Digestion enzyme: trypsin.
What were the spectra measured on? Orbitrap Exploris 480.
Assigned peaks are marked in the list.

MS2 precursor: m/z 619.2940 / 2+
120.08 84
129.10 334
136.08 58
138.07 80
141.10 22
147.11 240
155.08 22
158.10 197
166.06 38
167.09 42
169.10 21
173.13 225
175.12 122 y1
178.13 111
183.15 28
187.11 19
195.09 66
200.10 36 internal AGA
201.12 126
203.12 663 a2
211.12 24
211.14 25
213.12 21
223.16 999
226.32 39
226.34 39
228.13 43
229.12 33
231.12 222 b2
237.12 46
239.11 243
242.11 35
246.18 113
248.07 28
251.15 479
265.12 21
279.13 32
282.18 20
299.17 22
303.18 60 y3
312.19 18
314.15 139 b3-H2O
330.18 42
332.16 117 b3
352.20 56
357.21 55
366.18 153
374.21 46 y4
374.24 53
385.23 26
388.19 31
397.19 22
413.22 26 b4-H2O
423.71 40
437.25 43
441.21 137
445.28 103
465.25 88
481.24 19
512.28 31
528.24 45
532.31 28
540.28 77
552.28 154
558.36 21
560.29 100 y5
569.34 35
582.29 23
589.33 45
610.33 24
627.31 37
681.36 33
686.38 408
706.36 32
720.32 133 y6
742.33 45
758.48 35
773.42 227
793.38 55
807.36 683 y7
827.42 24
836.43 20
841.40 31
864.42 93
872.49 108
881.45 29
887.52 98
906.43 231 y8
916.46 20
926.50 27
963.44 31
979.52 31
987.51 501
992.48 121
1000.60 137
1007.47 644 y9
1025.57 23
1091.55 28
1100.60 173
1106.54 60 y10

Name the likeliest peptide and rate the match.
MVTVSC[Carbamidomethyl]WAGAR, secure, 99%
Another precursor seems to contribute: THIETVINALK [z=2] - y1 147.11, b2 239.11, b3 352.20, y4 445.28, b4 481.24, y5 558.36, b5 582.29, b6 681.36, y7 758.48, y8 887.52, b9 979.52, y9 1000.60